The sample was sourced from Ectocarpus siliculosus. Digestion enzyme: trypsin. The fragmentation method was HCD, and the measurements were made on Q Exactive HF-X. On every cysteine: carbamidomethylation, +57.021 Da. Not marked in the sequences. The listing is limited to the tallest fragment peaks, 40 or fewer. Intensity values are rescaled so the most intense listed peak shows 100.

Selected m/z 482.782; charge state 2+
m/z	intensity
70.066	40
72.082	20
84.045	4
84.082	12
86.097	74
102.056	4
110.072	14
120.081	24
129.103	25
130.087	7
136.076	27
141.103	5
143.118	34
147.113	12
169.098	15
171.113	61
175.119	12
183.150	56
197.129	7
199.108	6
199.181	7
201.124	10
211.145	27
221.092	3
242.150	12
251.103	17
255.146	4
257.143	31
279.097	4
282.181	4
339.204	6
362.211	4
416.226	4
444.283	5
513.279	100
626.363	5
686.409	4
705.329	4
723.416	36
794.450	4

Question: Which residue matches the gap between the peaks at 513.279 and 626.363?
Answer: The spacing comes out at 113.084. That corresponds to leucine or isoleucine (L/I), residue mass 113.084.

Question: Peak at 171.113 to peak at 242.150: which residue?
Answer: Subtraction gives 71.037, which matches the residue mass of alanine (A) (71.037).

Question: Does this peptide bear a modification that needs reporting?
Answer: None to report.

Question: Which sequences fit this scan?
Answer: GLAPIPGSPR
How sure: 99%

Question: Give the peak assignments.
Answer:
70.066	Imm-P
86.097	Imm-L/I
141.103	int. AP-CO
143.118	a2
169.098	int. AP
171.113	b2
175.119	y1
183.150	int. PI-CO
211.145	int. PI
242.150	b3
255.146	y2-NH3
257.143	y5 2+
282.181	int. LAP
339.204	b4
362.211	y7 2+
416.226	y4
513.279	y5
626.363	y6
723.416	y7
794.450	y8

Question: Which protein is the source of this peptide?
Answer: fructose-bisphosphate aldolase (FBA1, D7G0N7), residues 117 to 126.

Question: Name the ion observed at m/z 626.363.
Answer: It is y6 at m/z 626.363: the last 6 residues (IPGSPR), charge 1+.

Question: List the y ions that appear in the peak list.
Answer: y1, y4, y5, y6, y7 and y8.